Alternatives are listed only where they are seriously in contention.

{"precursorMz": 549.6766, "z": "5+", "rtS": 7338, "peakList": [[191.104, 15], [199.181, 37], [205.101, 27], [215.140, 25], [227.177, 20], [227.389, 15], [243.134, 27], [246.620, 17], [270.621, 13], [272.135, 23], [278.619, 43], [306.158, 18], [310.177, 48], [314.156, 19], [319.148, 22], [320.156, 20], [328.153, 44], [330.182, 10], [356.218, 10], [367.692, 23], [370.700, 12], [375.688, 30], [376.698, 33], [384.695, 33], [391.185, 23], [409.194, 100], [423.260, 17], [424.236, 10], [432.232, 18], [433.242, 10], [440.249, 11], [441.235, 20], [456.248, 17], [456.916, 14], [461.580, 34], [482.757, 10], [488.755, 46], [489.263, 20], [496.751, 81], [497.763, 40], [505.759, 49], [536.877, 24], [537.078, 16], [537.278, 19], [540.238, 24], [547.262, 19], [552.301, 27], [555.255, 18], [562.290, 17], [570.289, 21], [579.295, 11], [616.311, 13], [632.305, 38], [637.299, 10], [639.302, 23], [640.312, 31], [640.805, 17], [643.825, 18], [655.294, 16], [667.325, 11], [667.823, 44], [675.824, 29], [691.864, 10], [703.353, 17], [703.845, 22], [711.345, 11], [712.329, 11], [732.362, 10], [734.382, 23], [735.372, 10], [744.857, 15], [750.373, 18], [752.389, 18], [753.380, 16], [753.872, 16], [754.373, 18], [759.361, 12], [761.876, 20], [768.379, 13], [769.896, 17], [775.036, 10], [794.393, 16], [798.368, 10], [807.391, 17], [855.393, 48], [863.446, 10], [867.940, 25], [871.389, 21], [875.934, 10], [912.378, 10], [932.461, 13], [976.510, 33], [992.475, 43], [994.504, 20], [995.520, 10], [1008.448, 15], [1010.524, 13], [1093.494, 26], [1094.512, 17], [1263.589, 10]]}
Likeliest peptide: RDHM[+15.9949]VLLEFVT[-18.0106]AAGITHGMDELYK [85%] or something unlisted [15%]
Formula: C122H190N32O36S2 | Theoretical neutral mass: 2743.3462 Da | Precursor error: +0.2 ppm | Intensity explained: 55% | Protein's organism: Aequorea victoria | Neutral mass: 2743.347 Da | Order taken from the database: R1-D2, T16-H17, Y23-K24
Fragment ions: internal LL-CO = 199.181; b3(2+) = 205.101; internal IT = 215.140; internal LL = 227.177; internal LE = 243.134; b2 = 272.135; b4(2+) = 278.619; y2 = 310.177; b5-H2O(2+) = 319.148; b5(2+) = 328.153; internal FVT[-18.0106] = 330.182; internal LLE = 356.218; b6-H2O(2+) = 375.688; b6(2+) = 384.695; b3-H2O = 391.185; b3 = 409.194; y3 = 423.260; b7-H2O(2+) = 432.232; b7(2+) = 441.235; b8-H2O(2+) = 496.751; b8(2+) = 505.759; precursor-CH4SO(5+) = 536.877; precursor-CH4SO(5+) iso1 = 537.078; precursor-CH4SO(5+) iso2 = 537.278; y9(2+) = 547.262; y4 = 552.301; b9-H2O(2+) = 570.289; b9(2+) = 579.295; y11(2+) = 632.305; b5-H2O = 637.299; b5 = 655.294; y5 = 667.325; y12(2+) = 667.823; y13(2+) = 703.353; y14(2+) = 744.857; b6-H2O = 750.373; b6 = 768.379; b14(2+) = 769.896; y15(2+) = 794.393; y6 = 798.368; y7 = 855.393; b7-H2O = 863.446; y16(2+) = 867.940; y17(2+) = 932.461; b8 = 1010.524; y9 = 1093.494; y11 = 1263.589

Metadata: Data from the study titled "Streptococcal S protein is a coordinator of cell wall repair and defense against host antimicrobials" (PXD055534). Sample from Streptococcus pneumoniae D39. The sample: strain: D39; material: cell lysate; medium: C+Y medium; time: exponential phase (OD600 0.2); extract: GFP-Trap pull-down. Proteins were subjected to digestion with trypsin. The experiment used Orbitrap Exploris 480 as its mass spectrometer.